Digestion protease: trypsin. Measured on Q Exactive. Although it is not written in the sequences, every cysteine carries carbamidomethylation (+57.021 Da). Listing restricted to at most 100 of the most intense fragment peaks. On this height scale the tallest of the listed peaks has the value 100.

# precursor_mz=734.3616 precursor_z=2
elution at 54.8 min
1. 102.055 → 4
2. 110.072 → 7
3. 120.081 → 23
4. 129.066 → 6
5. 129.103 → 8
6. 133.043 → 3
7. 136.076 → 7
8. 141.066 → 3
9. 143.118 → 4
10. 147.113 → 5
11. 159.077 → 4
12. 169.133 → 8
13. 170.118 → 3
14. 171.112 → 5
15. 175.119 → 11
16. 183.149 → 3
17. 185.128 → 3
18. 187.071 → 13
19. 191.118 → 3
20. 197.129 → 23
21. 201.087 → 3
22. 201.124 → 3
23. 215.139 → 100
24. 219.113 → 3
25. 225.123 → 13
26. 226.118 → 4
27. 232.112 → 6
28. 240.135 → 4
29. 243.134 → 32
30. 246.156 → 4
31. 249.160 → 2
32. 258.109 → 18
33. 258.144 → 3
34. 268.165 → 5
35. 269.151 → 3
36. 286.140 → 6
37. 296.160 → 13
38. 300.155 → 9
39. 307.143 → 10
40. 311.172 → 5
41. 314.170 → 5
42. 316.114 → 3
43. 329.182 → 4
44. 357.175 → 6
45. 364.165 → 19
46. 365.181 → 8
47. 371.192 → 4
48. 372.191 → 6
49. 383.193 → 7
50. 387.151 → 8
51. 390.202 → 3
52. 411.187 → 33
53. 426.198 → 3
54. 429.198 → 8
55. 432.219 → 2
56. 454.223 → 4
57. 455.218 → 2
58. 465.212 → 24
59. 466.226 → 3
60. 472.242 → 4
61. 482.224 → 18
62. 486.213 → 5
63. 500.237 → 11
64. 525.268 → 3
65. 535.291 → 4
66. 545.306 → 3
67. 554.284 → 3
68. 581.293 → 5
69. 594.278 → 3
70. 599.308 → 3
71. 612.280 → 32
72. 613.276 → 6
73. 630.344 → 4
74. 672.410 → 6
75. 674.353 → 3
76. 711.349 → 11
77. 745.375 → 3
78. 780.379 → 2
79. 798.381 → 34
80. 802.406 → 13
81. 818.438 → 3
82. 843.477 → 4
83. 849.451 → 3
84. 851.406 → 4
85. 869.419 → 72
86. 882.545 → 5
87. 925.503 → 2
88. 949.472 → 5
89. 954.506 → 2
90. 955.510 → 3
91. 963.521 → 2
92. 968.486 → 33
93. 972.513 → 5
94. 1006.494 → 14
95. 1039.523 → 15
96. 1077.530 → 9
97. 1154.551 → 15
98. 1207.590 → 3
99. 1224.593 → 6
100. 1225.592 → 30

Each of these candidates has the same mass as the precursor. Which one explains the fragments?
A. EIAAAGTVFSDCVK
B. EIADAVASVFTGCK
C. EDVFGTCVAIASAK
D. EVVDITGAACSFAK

Answer: B

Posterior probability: 99%
Fragment ions: 215.139 -> a2; 869.419 -> y8; 798.381 -> y7; 411.187 -> b4-18; 968.486 -> y9; 612.280 -> y5; 243.134 -> b2; 1225.592 -> y12; 465.212 -> y4; 120.081 -> immonium F; 364.165 -> y3; 482.224 -> b5-18; 258.109 -> int. ADA; 1154.551 -> y11; 1039.523 -> y10; 187.071 -> int. AD; 225.123 -> b2-18; 296.160 -> b3-18; 711.349 -> y6; 500.237 -> b5; 307.143 -> y2; 300.155 -> int. IAD; 129.103 -> y1-18; 429.198 -> b4; 357.175 -> int. ADAV; 286.140 -> int. DAV; 314.170 -> b3; 147.113 -> y1; 171.112 -> int. AV; 581.293 -> b6-18; 472.242 -> a5; 851.406 -> y8-18; 143.118 -> int. AV-28; 102.055 -> a1; 159.077 -> int. AS; 329.182 -> int. AVAS; 371.192 -> int. IADA; 240.135 -> int. VAS-18; 185.128 -> int. IA; 133.043 -> immonium C(cam); 258.144 -> int. VAS; 141.066 -> int. AS-18; 599.308 -> b6